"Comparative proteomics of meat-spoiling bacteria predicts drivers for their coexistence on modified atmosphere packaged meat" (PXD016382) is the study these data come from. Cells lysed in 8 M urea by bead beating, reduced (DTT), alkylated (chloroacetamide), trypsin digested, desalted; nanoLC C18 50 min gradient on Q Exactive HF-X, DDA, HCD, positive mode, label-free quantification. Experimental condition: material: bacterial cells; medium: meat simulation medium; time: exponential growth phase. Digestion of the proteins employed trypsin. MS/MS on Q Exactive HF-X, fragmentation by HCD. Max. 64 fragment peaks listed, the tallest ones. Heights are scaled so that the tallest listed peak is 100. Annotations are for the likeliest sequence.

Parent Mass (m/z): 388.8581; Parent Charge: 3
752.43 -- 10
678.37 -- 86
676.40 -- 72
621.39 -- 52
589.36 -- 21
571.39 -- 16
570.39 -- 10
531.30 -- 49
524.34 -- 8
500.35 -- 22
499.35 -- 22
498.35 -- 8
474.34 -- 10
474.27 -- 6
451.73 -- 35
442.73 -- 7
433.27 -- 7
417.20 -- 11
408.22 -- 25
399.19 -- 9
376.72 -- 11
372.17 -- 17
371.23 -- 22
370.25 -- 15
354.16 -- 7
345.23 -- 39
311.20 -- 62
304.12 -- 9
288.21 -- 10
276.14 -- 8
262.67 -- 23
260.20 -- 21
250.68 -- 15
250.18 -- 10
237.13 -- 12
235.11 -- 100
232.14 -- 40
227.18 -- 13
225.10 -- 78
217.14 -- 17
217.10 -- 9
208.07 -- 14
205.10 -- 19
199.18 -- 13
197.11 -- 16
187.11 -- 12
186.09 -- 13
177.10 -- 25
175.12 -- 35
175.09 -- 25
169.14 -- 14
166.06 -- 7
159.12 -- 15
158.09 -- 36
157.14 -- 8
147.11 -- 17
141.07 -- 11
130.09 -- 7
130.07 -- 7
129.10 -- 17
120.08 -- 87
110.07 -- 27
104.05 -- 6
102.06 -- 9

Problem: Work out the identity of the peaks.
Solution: y1 +R 175.12; y2 +G 232.14; y3 +L 345.23; y4 +E 474.27; y5 +G 531.30; y6 +F 678.37; y7++ +H 408.22; y8++ +S 451.73; y1-NH3 158.09; y8-H2O++ 442.73; a2 235.11; int. FSH-H2O 354.16; int. FSH 372.17; immonium E 102.06; immonium H 110.07; immonium F 120.08

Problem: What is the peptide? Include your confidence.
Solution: DFSHFGELGR - very high, 99%

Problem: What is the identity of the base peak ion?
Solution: The peak at m/z 235.11 comes from a2, that is, the first 2 residues (DF), charge 1+, minus CO.

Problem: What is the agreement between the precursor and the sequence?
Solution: Theoretical m/z = 388.8526, thus error = +14.1 ppm.